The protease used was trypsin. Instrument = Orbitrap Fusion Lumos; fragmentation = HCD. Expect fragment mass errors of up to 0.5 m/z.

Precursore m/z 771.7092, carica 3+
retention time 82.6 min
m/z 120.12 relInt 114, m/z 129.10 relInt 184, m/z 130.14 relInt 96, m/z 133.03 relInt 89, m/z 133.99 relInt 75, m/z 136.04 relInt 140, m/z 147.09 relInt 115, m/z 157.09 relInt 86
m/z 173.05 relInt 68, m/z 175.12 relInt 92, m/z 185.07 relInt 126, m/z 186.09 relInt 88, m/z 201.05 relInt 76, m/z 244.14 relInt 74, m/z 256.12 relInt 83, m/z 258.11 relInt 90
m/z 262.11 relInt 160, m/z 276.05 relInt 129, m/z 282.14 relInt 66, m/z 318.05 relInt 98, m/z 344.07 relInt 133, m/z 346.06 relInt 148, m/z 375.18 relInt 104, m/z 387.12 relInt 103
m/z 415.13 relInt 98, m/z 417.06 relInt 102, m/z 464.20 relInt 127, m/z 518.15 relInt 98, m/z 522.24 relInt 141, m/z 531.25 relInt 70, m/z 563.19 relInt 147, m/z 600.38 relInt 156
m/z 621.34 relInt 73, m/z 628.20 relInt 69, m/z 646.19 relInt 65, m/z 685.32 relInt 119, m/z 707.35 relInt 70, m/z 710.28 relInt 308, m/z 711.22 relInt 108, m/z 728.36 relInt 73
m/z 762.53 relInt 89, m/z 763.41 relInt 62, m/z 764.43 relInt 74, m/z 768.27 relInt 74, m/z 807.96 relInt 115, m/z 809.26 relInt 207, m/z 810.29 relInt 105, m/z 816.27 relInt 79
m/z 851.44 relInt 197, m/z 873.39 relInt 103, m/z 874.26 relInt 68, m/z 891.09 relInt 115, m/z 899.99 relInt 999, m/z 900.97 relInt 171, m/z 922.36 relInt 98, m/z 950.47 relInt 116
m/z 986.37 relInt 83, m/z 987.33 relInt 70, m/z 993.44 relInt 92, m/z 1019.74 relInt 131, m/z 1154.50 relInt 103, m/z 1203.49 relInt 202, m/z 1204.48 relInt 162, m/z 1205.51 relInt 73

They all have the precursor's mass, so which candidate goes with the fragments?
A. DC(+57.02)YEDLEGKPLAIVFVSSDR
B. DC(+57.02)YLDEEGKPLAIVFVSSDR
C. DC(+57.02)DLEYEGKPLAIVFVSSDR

A fits best. Matched ions (b and y): 13 for A, 11 for B and 11 for C.

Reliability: 98%
Explained peaks: y1 at 175.12, y4 at 464.20, y5 at 563.19, y5^2 at 282.14, y6 at 710.28, y7 at 809.26, y8 at 922.36, y9 at 993.44, y11 at 1203.49, y15^2 at 816.27, y16^2 at 873.39, y18^2 at 1019.74, b2 at 276.05, y1-H2O at 157.09, a6 at 768.27, immonium F at 120.12, immonium Y at 136.04, y6 13C at 711.22, y7 13C at 810.29, y11 13C at 1204.48